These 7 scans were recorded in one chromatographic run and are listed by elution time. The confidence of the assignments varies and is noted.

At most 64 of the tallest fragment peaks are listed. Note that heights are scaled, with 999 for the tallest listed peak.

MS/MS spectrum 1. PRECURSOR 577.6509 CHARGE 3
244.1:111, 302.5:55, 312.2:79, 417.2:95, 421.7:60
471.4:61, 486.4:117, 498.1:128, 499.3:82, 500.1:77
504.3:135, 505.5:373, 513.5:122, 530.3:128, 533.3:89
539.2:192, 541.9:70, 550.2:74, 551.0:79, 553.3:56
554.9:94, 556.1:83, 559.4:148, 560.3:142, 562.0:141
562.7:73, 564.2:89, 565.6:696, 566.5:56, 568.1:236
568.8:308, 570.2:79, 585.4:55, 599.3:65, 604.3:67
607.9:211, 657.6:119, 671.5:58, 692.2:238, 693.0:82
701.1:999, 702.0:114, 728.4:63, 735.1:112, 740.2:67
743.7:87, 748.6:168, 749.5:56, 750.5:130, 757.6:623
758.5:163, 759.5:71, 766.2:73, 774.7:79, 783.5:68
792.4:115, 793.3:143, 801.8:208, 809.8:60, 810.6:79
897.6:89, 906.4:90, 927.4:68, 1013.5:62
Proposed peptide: DTISVKDENGTVKVPK selected as M+1 [very high, 99%]
From protein: Ferrichrome ABC transporter lipoprotein (NWMN_2078, A0A0H3K9U6)
Annotation: 244.1: y2, 312.2: b3-H2O, 417.2: b4, 421.7: y8²⁺, 471.4: y4, 486.4: y9²⁺, 505.5: y14³⁺, 530.3: b10²⁺, 539.2: y15³⁺, 553.3: y5-NH3, 570.2: y5, 607.9: y11²⁺, 657.6: y12²⁺, 671.5: y6, 701.1: y13²⁺, 728.4: y7, 735.1: b14-H2O²⁺, 757.6: y14²⁺, 792.4: b15²⁺

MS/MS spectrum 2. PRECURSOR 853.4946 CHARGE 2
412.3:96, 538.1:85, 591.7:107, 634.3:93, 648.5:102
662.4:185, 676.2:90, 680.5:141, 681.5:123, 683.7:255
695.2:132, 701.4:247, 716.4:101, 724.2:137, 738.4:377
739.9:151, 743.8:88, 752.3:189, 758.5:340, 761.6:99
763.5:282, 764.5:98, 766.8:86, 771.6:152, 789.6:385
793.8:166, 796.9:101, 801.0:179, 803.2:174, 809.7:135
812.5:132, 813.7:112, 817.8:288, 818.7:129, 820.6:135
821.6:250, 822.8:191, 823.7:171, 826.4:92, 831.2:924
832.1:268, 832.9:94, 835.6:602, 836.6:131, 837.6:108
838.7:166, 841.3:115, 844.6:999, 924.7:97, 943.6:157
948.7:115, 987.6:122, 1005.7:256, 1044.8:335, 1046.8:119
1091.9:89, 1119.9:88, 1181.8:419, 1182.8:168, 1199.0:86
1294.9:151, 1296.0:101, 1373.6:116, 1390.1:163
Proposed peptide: INIAIHTGK(cam)PGMVIGK [moderate, 70%]
Annotation: 412.3: b4, 591.7: y11²⁺, 662.4: b6, 701.4: y7, 763.5: b7, 764.5: b7 13C, 820.6: b8, 844.6: parent-H2O²⁺, 943.6: y9, 987.6: b9-H2O, 1005.7: b9, 1044.8: y10, 1181.8: y11, 1182.8: y11 13C, 1294.9: y12, 1296.0: y12 13C

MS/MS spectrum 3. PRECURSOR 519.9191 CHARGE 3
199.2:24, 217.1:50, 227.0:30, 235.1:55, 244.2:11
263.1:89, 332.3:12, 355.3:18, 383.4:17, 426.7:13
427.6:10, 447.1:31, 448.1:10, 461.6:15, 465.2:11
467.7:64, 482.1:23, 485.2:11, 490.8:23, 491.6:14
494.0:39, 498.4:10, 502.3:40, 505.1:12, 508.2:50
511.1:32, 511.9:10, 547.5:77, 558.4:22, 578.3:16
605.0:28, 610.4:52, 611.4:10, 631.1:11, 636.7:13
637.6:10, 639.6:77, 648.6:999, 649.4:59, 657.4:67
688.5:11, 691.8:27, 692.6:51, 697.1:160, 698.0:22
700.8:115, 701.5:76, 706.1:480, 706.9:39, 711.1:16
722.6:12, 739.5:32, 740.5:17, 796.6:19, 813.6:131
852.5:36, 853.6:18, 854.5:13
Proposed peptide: FDSDIQLEYN(deam)GKK [high, 95%]
Precursor error: -0.2 ppm
Annotation: 235.1: a2, 263.1: b2, 490.8: y8²⁺, 610.4: y5, 611.4: y5 13C, 648.6: y11²⁺, 706.1: y12²⁺, 739.5: y6, 740.5: y6 13C, 852.5: y7, 853.6: y7 13C

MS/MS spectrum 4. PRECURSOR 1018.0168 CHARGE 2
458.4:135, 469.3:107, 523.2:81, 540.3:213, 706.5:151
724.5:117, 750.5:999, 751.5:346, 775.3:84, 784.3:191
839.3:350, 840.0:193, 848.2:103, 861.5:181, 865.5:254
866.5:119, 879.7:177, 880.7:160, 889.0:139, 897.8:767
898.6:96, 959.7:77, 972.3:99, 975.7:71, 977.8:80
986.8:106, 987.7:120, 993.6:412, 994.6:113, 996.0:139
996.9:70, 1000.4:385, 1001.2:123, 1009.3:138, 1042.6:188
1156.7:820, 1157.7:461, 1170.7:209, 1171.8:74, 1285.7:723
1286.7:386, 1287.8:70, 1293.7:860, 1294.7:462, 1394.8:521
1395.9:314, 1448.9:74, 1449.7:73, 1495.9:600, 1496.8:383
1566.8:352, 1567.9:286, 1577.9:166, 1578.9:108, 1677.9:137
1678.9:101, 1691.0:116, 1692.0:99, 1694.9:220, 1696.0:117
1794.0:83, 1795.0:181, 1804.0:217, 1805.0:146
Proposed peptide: (cam)-AIVQATTHYQDYELIGR [low, 60%]
Annotation: 458.4: y4, 469.3: b4, 540.3: b5, 724.5: b7-H2O, 750.5: y6, 751.5: y6 13C, 784.3: y13²⁺, 848.2: y14²⁺, 861.5: b8-H2O, 865.5: y7, 866.5: y7 13C, 879.7: b8, 897.8: y15²⁺, 975.7: y8-H2O, 993.6: y8, 994.6: y8 13C, 1009.3: parent-H2O²⁺, 1042.6: b9, 1156.7: y9, 1157.7: y9 13C, 1170.7: b10, 1171.8: b10 13C, 1285.7: b11, 1286.7: b11 13C, 1293.7: y10, 1294.7: y10 13C, 1394.8: y11, 1395.9: y11 13C, 1448.9: b12, 1449.7: b12 13C, 1495.9: y12, 1496.8: y12 13C, 1566.8: y13, 1567.9: y13 13C, 1577.9: b13, 1578.9: b13 13C, 1677.9: y14-NH3, 1678.9: y14-NH3 13C, 1691.0: b14, 1692.0: b14 13C, 1694.9: y14, 1696.0: y14 13C, 1794.0: y15, 1804.0: b15, 1805.0: b15 13C

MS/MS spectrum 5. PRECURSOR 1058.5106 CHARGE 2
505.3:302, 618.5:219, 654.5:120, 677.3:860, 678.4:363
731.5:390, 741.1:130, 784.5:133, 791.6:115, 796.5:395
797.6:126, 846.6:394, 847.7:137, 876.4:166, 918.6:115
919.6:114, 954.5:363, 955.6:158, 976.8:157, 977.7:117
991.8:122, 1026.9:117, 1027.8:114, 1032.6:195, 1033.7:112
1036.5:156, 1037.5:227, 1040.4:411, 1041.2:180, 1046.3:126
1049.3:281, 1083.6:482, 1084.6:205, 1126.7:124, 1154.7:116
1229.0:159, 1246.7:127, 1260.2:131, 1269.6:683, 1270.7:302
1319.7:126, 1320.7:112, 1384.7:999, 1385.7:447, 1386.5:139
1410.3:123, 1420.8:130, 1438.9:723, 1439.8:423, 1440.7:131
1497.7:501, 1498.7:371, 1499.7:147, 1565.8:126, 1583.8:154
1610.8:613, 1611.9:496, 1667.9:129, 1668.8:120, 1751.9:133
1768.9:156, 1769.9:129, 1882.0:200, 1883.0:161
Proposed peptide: RYELDNYEADDIIGTLSK selected as M+1 [high, 85%]
From protein: DNA polymerase I (polA, A0A0H3K8Y7)
Annotation: 505.3: y5, 618.5: y6, 677.3: b5, 678.4: b5 13C, 731.5: y7, 791.6: b6, 846.6: y8, 847.7: y8 13C, 954.5: b7, 955.6: b7 13C, 1032.6: y10, 1033.7: y10 13C, 1049.3: parent-H2O²⁺, 1083.6: b8, 1084.6: b8 13C, 1154.7: b9, 1269.6: b10, 1270.7: b10 13C, 1384.7: b11, 1385.7: b11 13C, 1420.8: y13-H2O, 1438.9: y13, 1439.8: y13 13C, 1497.7: b12, 1498.7: b12 13C, 1610.8: b13, 1611.9: b13 13C, 1667.9: b14, 1668.8: b14 13C, 1751.9: b15-NH3, 1768.9: b15, 1769.9: b15 13C, 1882.0: b16, 1883.0: b16 13C

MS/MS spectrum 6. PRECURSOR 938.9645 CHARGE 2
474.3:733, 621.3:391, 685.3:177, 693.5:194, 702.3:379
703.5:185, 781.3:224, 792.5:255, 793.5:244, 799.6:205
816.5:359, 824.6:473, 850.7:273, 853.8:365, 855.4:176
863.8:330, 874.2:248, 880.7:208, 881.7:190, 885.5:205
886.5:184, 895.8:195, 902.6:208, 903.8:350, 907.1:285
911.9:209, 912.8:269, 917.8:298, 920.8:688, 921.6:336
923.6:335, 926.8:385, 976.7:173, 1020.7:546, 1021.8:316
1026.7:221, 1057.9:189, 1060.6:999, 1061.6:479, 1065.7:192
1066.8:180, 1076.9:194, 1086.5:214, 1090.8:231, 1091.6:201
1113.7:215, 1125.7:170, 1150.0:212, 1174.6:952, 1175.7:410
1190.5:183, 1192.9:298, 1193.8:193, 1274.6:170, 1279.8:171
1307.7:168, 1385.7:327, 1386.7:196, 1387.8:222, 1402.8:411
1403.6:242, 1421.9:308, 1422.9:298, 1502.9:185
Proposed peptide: M(ox)ILDNVNPNDLFPTEK selected as M+1 [high, 90%]
From protein: YokE-like PH domain-containing protein (NWMN_2196, A0A0H3KIA8)
Annotation: 474.3: y4, 621.3: y5, 685.3: b6-NH3, 702.3: b6, 703.5: b6 13C, 816.5: b7, 885.5: a8, 1060.6: y9, 1061.6: y9 13C, 1174.6: y10, 1175.7: y10 13C, 1387.8: y12, 1402.8: b12

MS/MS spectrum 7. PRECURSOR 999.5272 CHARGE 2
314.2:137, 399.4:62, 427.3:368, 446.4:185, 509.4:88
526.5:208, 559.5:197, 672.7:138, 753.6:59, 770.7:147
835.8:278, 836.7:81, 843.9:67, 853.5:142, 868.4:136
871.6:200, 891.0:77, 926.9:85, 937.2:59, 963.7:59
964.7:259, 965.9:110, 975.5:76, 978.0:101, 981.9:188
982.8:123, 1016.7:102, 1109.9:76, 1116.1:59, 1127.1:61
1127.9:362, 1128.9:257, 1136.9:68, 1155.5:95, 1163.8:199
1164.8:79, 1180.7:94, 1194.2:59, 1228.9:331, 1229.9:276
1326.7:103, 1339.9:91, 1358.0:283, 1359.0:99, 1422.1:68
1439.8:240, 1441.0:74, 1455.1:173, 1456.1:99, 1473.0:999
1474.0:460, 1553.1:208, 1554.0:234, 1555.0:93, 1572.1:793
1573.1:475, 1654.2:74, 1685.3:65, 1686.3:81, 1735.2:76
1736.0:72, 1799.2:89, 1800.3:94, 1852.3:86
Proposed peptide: (cam)-AANIVDETYEYILTVVK [moderate, 70%]
Annotation: 314.2: b3, 399.4: a4, 427.3: b4, 446.4: y4, 509.4: b5-NH3, 526.5: b5, 559.5: y5, 672.7: y6, 753.6: b7-NH3, 770.7: b7, 835.8: y7, 836.7: y7 13C, 853.5: b8-H2O, 871.6: b8, 926.9: y16-H2O²⁺, 964.7: y8, 965.9: y8 13C, 1016.7: b9-H2O, 1109.9: y9-H2O, 1127.9: y9, 1128.9: y9 13C, 1163.8: b10, 1164.8: b10 13C, 1228.9: y10, 1229.9: y10 13C, 1326.7: b11, 1339.9: y11-H2O, 1358.0: y11, 1359.0: y11 13C, 1422.1: b12-H2O, 1439.8: b12, 1473.0: y12, 1474.0: y12 13C, 1553.1: b13, 1554.0: y13-H2O, 1555.0: y13-H2O 13C, 1572.1: y13, 1573.1: y13 13C, 1654.2: b14, 1685.3: y14, 1686.3: y14 13C, 1735.2: b15-H2O, 1799.2: y15, 1800.3: y15 13C, 1852.3: b16

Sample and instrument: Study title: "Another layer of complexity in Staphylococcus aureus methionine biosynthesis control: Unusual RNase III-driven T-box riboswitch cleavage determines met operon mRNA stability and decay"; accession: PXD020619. The biological source of the sample is Staphylococcus aureus subsp. aureus str. Newman. Experimental condition: strain: Newman; material: cells; medium: chemically defined medium without methionine; treatment: methionine addition after methionine deprivation; dose: 10 mM methionine; time: 60 min after methionine addition; method: Orbitrap Elite, label-free. Proteolysis was carried out with trypsin. Fragment ions were generated by CID. Fragment tolerance: 0.5 m/z.